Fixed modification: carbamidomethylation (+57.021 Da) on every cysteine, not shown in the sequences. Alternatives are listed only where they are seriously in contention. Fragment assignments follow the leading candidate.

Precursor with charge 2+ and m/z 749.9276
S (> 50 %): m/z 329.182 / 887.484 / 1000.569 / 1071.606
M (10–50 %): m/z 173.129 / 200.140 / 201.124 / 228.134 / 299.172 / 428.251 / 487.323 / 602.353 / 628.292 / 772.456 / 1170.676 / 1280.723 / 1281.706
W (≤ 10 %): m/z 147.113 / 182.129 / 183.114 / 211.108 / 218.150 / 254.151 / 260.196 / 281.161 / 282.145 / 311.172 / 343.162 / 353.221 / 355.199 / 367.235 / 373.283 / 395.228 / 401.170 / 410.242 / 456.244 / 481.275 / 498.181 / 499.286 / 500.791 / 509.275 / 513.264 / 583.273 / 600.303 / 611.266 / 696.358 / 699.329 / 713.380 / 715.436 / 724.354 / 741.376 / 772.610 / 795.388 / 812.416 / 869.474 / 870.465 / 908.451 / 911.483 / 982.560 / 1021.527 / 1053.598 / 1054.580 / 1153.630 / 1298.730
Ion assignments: 147.113 y1; 260.196 y2; 373.283 y3; 487.323 y4; 602.353 y5; 715.436 y6; 772.456 y7; 887.484 y8; 1000.569 y9; 500.791 y9++; 1071.606 y10; 1170.676 y11; 1298.730 y12; 201.124 b2; 329.182 b3; 428.251 b4; 499.286 b5; 869.474 y8-H2O; 870.465 y8-NH3; 982.560 y9-H2O; 1053.598 y10-H2O; 1054.580 y10-NH3; 1280.723 y12-H2O; 1281.706 y12-NH3; 183.114 b2-H2O; 311.172 b3-H2O; 410.242 b4-H2O; 481.275 b5-H2O; 173.129 a2; 200.140 internal VQ-CO; 228.134 internal VQ; 299.172 internal QVA; 343.162 internal LDN; 401.170 internal N(+0.98)GLD; 456.244 internal LDNI
Putative peptide: TVQVALN(+0.98)GLDNILK
Certainty: uncertain
Alternative assignments: TVQVALN(+0.98)GIDNILK (uncertain)
Precursor neutral mass: 1497.841 Da

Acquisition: The study covers Spodoptera frugiperda and Trichoplusia ni. The proteins had been digested by trypsin. The peak lists were processed by MaxQuant, which moves fragments of known charge to their 1+ m/z.